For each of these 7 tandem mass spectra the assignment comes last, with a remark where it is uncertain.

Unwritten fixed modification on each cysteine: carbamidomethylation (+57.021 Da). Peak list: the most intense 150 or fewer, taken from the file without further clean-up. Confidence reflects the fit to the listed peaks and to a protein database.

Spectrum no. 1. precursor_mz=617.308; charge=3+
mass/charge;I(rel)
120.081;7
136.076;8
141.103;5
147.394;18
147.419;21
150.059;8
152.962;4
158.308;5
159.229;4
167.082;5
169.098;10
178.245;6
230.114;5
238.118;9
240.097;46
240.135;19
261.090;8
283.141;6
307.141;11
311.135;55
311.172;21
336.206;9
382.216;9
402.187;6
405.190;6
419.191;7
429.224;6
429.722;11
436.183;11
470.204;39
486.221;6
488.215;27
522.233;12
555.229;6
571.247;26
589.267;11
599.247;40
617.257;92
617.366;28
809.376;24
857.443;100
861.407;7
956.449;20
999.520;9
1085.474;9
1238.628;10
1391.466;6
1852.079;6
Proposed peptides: unidentified

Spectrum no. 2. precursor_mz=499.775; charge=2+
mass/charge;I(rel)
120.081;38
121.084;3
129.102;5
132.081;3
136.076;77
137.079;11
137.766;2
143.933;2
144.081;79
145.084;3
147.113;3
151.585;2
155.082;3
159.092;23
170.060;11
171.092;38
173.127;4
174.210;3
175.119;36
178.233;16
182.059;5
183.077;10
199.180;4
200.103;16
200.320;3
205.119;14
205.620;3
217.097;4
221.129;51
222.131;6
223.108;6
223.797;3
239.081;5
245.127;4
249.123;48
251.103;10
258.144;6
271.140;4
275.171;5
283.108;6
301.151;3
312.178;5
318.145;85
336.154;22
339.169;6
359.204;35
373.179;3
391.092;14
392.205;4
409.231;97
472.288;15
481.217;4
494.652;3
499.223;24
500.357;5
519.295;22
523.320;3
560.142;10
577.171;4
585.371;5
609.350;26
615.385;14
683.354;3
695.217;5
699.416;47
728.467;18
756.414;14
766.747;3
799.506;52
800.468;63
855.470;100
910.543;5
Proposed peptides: not identified

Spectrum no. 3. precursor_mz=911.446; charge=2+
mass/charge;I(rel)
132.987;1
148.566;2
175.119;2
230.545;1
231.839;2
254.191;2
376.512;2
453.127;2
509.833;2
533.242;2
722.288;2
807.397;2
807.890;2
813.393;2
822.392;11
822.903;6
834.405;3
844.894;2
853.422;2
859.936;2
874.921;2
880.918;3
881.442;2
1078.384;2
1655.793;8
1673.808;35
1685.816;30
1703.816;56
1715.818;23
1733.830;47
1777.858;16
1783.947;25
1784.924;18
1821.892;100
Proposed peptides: not identified

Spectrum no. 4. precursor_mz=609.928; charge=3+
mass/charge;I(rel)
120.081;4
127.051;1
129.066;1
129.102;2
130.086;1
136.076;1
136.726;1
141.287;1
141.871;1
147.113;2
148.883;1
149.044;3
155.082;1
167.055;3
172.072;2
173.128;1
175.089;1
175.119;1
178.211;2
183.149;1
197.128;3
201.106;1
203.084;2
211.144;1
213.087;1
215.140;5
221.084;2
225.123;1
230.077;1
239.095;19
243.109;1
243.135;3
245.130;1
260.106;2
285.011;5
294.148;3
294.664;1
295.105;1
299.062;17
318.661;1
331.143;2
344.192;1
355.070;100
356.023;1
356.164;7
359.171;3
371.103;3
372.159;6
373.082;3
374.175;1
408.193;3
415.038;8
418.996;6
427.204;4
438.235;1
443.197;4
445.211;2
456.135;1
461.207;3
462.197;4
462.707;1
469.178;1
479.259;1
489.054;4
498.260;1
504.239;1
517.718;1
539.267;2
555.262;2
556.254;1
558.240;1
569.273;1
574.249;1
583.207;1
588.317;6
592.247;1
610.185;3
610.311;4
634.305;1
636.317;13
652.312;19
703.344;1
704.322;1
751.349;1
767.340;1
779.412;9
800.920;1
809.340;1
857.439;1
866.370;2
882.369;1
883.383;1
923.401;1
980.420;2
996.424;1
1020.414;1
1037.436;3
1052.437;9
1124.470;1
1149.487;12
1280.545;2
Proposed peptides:
  ELMAMQAGNDDPFNM[+15.9949]K: 85%
  ELMAM[+15.9949]QAGNDDPFNMK: 15%
The fragments leave the site open.
Calculated monoisotopic mass: 1826.7637 Da | Backbone bonds with an ion: 11 of 15
Peak assignments under the best match: 147.113 -> y1+, 294.148 -> y2+, 408.193 -> y3+, 555.262 -> y4+, 652.312 -> y5+, 767.340 -> y6+, 882.369 -> y7+, 1124.470 -> y10+, 243.135 -> b2+, 374.175 -> b3+, 445.211 -> b4+, 129.102 -> y1-H2O+, 130.086 -> y1-NH3+, 344.192 -> y3-CH4SO+, 588.317 -> y5-CH4SO+, 703.344 -> y6-CH4SO+, 225.123 -> b2-H2O+, 356.164 -> b3-H2O+, 427.204 -> b4-H2O+, 558.240 -> b5-H2O+, 215.140 -> a2+, 120.081 -> imm(F)

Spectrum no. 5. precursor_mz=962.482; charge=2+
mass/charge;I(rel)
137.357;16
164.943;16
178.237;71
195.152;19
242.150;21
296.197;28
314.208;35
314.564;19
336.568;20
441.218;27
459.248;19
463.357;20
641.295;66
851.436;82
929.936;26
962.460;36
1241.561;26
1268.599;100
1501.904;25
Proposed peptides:
  LSILQQM[+15.9949]DQPIAEYMK: 90%
Calculated monoisotopic mass: 1922.9482 Da | Backbone bonds with an ion: 5 of 15
Peak assignments: 441.218 -> y3+, 641.295 -> y5+, 851.436 -> y7+, 1241.561 -> y10+, 314.208 -> b3+, 296.197 -> b3-H2O+, 242.150 -> int. LQ

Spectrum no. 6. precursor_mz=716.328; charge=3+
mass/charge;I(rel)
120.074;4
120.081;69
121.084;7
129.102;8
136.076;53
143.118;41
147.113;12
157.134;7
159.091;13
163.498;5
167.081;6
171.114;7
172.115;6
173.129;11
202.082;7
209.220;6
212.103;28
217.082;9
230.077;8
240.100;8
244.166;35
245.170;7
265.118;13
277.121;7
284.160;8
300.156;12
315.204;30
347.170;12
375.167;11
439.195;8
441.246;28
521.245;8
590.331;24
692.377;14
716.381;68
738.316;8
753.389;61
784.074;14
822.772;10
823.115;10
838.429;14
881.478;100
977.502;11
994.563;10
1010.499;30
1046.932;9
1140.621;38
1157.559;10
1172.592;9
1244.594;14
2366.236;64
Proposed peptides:
  GLNDEPNYSFEQYFQAPK: 99%
Calculated monoisotopic mass: 2145.9643 Da | Backbone bonds with an ion: 9 of 17
Peak assignments: 147.113 -> y1+, 244.166 -> y2+, 315.204 -> y3+, 590.331 -> y5+, 753.389 -> y6+, 1010.499 -> y8+, 1157.559 -> y9+, 1244.594 -> y10+, 171.114 -> b2+, 129.102 -> y1-H2O+, 143.118 -> a2+, 202.082 -> int. ND-CO, 212.103 -> int. PN, 230.077 -> int. ND, 277.121 -> int. FE, 347.170 -> int. FQA, 375.167 -> int. PNY, 439.195 -> int. QYF, 120.081 -> imm(F), 136.076 -> imm(Y), 121.084 -> imm(F) M+1, 245.170 -> y2+ M+1

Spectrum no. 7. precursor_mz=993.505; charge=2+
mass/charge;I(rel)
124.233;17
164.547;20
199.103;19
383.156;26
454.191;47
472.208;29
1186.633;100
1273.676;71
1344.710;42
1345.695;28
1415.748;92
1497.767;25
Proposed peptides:
  [+42.0106]-AADTAVAASPEETLESLLR: 90%
Calculated monoisotopic mass: 1984.9953 Da | Backbone bonds with an ion: 5 of 18
Peak assignments: 1186.633 -> y10+, 1273.676 -> y11+, 1344.710 -> y12+, 1415.748 -> y13+, 472.208 -> b5+, 1497.767 -> y14-NH3+, 383.156 -> b4-H2O+, 454.191 -> b5-H2O+

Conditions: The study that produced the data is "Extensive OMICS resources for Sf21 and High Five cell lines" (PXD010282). The study's record names Spodoptera frugiperda and Trichoplusia ni. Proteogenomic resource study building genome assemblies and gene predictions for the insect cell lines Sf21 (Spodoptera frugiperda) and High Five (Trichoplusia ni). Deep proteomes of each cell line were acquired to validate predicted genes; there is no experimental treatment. Proteins were cut into peptides with trypsin. Fragment peaks have been charge-reduced to 1+ wherever their charge could be determined.